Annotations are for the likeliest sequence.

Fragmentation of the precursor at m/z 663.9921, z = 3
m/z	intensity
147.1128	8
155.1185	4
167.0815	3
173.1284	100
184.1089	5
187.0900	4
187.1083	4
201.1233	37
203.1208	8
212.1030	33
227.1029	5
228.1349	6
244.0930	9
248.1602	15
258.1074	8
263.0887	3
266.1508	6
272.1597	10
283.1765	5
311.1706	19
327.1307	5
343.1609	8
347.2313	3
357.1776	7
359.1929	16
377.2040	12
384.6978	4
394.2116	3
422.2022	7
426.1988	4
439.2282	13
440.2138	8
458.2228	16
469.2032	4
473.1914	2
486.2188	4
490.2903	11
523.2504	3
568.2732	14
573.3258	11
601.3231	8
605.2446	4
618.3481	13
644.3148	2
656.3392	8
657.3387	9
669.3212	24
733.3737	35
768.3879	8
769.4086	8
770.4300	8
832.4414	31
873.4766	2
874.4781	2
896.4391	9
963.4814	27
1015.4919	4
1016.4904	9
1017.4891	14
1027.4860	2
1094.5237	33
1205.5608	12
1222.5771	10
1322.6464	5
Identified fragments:
- 147.1128: y(1)
- 173.1284: a(2)
- 184.1089: internal PN-28
- 201.1233: b(2)
- 212.1030: internal PN
- 228.1349: internal VQ
- 244.0930: internal DQ
- 248.1602: y(2)
- 258.1074: internal AAD
- 263.0887: internal MM
- 272.1597: b(3)
- 311.1706: internal PNV
- 327.1307: internal DPN
- 343.1609: internal VDQ
- 357.1776: internal DQI
- 359.1929: y(3)-18
- 377.2040: y(3)
- 426.1988: internal DPNV
- 439.2282: internal PNVQ
- 440.2138: b(5)-18
- 458.2228: b(5)
- 486.2188: internal DQIE
- 490.2903: y(4)
- 601.3231: y(5)-17
- 618.3481: y(5)
- 669.3212: b(7)
- 733.3737: y(6)
- 768.3879: b(8)
- 832.4414: y(7)
- 896.4391: b(9)
- 963.4814: y(8)
- 1027.4860: b(10)
- 1094.5237: y(9)
- 1205.5608: y(10)-17
- 1222.5771: y(10)
Assignment: TVAADPNVQMMVDQIETK
Est. probability: 99%
Mods: none; Mass error: -0.1 ppm; Cleavages seen: 14 of 17; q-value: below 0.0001; Species: Streptococcus mutans; Neutral mass: 1988.954 Da; Order not fixed by the main ion series: T1-V2, A4-D5, P6-N7
Another precursor seems to contribute: VRIDGDIMDVAEVPELSK, charge 3, m/z 662.68; its peaks: y(3) 347.2313, y(5) 573.3258, b(6) 656.3392, b(9) 1015.4919

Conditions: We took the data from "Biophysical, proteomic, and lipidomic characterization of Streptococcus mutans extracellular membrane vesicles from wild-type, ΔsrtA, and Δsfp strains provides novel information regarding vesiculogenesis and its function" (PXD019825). organism=Streptococcus mutans serotype C. Proteolysis was carried out with trypsin. Acquisition instrument: Q Exactive HF.